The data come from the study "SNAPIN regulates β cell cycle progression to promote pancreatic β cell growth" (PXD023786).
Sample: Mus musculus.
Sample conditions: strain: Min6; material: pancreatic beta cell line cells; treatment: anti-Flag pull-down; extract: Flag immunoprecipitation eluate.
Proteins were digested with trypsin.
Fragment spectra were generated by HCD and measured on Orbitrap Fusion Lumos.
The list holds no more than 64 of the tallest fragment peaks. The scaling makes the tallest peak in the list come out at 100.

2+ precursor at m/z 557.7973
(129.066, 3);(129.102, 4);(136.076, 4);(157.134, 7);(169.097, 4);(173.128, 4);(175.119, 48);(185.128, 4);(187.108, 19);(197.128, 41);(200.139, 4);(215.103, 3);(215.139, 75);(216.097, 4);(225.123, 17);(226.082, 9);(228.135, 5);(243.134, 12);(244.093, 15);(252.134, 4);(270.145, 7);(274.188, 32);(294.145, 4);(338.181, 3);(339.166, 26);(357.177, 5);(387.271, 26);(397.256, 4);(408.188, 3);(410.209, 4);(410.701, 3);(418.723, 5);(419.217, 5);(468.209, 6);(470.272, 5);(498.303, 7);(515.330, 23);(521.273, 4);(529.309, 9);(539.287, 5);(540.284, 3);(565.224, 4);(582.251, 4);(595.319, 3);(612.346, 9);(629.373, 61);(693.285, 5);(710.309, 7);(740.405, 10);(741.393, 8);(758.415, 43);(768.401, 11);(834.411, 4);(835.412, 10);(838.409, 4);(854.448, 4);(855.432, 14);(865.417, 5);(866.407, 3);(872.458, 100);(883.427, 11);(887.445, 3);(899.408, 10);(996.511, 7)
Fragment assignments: 175.119 y1+; 274.188 y2+; 387.271 y3+; 515.330 y4+; 629.373 y5+; 758.415 y6+; 872.458 y7+; 243.134 b2+; 357.177 b3+; 498.303 y4-NH3+; 612.346 y5-NH3+; 740.405 y6-H2O+; 741.393 y6-NH3+; 854.448 y7-H2O+; 855.432 y7-NH3+; 225.123 b2-H2O+; 339.166 b3-H2O+; 468.209 b4-H2O+; 582.251 b5-H2O+; 710.309 b6-H2O+; 215.139 a2+; 200.139 LN-CO internal; 216.097 NE-CO internal; 226.082 NE-H2O internal; 228.135 LN internal; 244.093 NE internal
Match: ELNENQLVR
How sure: 0.99
Could also be: -
PTMs: none | Calculated mass: 1113.5778 Da | Mass error: +2.0 ppm | Backbone bonds with an ion: 7 of 8 | Protein's organism: Mus musculus